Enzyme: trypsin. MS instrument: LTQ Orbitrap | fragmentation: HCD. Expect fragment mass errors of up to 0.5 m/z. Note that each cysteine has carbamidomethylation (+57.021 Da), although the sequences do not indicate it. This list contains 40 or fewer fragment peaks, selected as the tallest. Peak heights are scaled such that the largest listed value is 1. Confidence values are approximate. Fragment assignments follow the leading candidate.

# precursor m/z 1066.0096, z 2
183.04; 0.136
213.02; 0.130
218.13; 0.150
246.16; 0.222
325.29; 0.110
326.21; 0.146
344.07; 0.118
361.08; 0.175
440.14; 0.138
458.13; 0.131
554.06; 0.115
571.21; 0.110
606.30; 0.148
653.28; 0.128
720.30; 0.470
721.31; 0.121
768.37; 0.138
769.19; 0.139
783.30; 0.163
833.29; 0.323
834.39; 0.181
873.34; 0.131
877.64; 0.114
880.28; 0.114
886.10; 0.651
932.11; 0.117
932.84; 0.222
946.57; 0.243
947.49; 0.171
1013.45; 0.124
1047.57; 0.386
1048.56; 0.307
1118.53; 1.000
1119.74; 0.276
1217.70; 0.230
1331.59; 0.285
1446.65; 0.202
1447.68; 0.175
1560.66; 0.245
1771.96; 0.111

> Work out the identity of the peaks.
ion	m/z
y(10)	1118.53
y(16)++	886.10
y(6)	720.30
y(9)	1047.57
y(7)	833.29
y(9) M+1	1048.56
y(12)	1331.59
y(14)	1560.66
y(8)	946.57
y(11)	1217.70
b(2)	246.16
y(13)	1446.65
y(7) M+1	834.39
b(3)	361.08
y(13) M+1	1447.68
y(8) M+1	947.49
b(7)-NH3	783.30
a(2)	218.13
y(5)	606.30
b(4)-H2O	440.14
b(4)	458.13
b(9)	1013.45
y(6) M+1	721.31
b(3)-NH3	344.07
b(5)-NH3	554.06
b(5)	571.21

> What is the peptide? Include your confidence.
NMDPLNDNVATLLNQSTDR
Certainty: 99%

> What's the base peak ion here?
m/z 1118.53, ion y(10), the last 10 residues (ATLLNQSTDR), charge 1+.

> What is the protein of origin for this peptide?
Myosin-9 isoform X1 (myh9b, A0AC58J082), residues 593 to 611.

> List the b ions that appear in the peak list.
b2, b3, b4, b5 and b9.